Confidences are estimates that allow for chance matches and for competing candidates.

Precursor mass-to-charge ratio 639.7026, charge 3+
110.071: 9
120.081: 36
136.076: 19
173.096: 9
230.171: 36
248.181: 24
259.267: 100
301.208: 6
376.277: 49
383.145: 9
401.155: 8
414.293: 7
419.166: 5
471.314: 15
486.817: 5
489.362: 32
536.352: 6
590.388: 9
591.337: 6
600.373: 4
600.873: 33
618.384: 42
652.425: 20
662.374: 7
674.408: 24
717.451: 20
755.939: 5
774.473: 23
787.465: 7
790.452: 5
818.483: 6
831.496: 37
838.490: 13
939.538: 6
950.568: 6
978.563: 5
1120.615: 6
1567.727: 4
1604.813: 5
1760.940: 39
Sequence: [+229.1629]-ALGFVGGFTGEYIK[+229.1629] (confidence 99%)
Mods: a TMT 6/10/11-plex tag on the N-terminus and a TMT 6/10/11-plex tag on K14; Theoretical neutral mass: 1916.0813 Da; Bonds covered: 12 of 13; Species: Bacillus subtilis
Interpreted peaks:
imm F 120.081
imm Y 136.076
cleaved tag 230.171
b1 301.208
y1 376.277
b2 414.293
b3 471.314
y2 489.362
a4 590.388
b4-H2O 600.373
b4 618.384
y3 652.425
b5 717.451
b6 774.473
b7 831.496
y5 838.490
y6 939.538
a8 950.568
b8 978.563

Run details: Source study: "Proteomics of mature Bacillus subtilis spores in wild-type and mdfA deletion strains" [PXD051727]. The specimen is from Bacillus subtilis PY79. For digestion, trypsin was used. The instrument used was Orbitrap Fusion.